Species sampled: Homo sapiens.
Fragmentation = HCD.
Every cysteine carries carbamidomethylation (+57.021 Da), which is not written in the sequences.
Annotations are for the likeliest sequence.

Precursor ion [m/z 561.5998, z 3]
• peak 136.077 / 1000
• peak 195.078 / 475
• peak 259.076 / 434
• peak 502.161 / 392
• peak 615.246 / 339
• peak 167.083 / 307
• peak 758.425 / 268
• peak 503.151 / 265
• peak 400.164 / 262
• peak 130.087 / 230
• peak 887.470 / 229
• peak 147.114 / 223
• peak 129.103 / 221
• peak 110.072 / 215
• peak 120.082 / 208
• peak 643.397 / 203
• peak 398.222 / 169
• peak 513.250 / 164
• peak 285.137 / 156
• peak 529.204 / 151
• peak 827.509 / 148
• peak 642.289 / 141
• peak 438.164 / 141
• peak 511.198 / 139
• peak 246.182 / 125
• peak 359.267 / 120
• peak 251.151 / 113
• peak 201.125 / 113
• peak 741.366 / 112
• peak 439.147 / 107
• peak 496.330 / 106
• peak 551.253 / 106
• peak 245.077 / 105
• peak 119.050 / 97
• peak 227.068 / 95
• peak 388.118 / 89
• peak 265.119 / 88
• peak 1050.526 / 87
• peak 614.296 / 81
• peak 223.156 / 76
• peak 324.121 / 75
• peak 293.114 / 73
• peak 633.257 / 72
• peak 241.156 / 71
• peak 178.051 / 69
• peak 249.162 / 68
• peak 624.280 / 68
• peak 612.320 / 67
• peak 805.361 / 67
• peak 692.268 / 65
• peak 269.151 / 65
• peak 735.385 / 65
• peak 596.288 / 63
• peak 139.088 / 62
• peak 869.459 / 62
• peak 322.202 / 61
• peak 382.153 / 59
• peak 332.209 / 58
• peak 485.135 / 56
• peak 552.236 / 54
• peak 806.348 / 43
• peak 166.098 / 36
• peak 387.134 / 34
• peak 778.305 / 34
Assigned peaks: 147.114 = y1 | 246.182 = y2 | 359.267 = y3 | 496.330 = y4 | 643.397 = y5 | 322.202 = y5++ | 758.425 = y6 | 887.470 = y7 | 1050.526 = y8 | 633.257 = b5 | 129.103 = y1-H2O | 130.087 = y1-NH3 | 869.459 = y7-H2O | 259.076 = b2-NH3 | 387.134 = b3-H2O | 388.118 = b3-NH3 | 502.161 = b4-H2O | 503.151 = b4-NH3 | 615.246 = b5-H2O | 778.305 = b6-H2O | 223.156 = int. HI-CO | 227.068 = int. ED-H2O | 245.077 = int. ED | 251.151 = int. HI | 265.119 = int. YE-CO | 285.137 = int. FH | 293.114 = int. YE | 398.222 = int. FHI | 400.164 = int. DFH | 513.250 = int. DFHI | 529.204 = int. EDFH | 110.072 = immonium H | 120.082 = immonium F | 136.077 = immonium Y
What it could be:
1. QM[Oxidation]EDLYEDFHIVK, very strong, 99%
PTMs: oxidation on M2 | Molecular formula: C75H111N17O25S | Mass error: +7.0 ppm | Bonds covered: 8 of 12 | Protein match: ATPase GET3 (GET3, O43681) | Residues: 305-317 | Order taken from the database: Q1-L5